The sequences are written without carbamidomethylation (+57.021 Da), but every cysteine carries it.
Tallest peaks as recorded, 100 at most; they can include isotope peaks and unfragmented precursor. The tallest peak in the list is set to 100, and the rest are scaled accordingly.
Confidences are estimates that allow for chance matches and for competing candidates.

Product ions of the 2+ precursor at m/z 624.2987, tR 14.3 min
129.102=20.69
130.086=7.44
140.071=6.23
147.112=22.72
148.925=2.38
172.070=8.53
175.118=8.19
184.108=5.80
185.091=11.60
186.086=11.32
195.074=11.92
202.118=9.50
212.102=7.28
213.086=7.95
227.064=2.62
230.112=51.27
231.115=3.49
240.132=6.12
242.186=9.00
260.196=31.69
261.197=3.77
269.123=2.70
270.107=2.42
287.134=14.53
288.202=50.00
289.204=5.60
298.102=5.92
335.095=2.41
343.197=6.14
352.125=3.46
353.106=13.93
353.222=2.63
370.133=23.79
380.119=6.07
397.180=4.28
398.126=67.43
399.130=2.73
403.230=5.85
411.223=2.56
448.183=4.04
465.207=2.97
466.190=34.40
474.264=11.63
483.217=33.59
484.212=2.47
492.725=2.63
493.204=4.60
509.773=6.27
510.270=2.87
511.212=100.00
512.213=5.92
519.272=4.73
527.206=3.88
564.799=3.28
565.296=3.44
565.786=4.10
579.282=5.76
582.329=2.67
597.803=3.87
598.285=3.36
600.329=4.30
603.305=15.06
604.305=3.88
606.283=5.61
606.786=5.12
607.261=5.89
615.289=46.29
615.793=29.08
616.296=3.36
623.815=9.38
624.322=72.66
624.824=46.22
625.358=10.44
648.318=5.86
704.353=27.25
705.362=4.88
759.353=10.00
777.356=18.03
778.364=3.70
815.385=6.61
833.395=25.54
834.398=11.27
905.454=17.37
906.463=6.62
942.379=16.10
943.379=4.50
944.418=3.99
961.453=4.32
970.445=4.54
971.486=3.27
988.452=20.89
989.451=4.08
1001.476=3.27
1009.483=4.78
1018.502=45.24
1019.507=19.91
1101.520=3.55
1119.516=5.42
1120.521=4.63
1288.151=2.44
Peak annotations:
175.118 → y1 +R
288.202 → y2 +L
403.230 → y3 +D
474.264 → y4 +A
603.305 → y5 +E
704.353 → y6 +T
833.395 → y7 +E
961.453 → y8 +Q
1119.516 → y10 +TG
230.112 → b2 +QT
287.134 → b3 +G
815.385 → y7-H2O
944.418 → y8-NH3
1101.520 → y10-H2O
212.102 → b2-H2O
213.086 → b2-NH3
269.123 → b3-H2O
270.107 → b3-NH3
397.180 → b4-H2O
527.206 → b5-NH3
942.379 → b9-H2O
202.118 → a2
615.289 → precursor-H2O 2+
231.115 → b2 iso1
289.204 → y2 iso1
604.305 → y5 iso1
615.793 → precursor-H2O 2+ iso1
616.296 → precursor-H2O 2+ iso2
705.362 → y6 iso1
834.398 → y7 iso1
943.379 → b9-H2O iso1
1120.521 → y10 iso1
Matches:
#1 QTGQETEADLR (near certain, 99%)
Mods: none
Formula: C49H82N16O22
Precursor mass error: +3.1 ppm
Matched intensity: 32%
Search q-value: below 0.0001
Protein match: Spliceosome-associated protein CWC15 homolog (cwc-15, O45766)
Location: 45-55
Organism: Caenorhabditis elegans

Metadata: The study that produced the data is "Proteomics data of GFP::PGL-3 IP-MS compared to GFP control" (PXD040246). The biological source of the sample is Caenorhabditis elegans. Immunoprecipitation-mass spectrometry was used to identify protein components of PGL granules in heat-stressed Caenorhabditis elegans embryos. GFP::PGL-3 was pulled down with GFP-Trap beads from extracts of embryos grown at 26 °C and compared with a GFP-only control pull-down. Experimental condition: material: embryos; treatment: heat stress (26 °C); extract: GFP-Trap immunoprecipitation. Enzymatic digestion was performed using trypsin. Fragmentation by HCD; spectra measured on Orbitrap Exploris 480.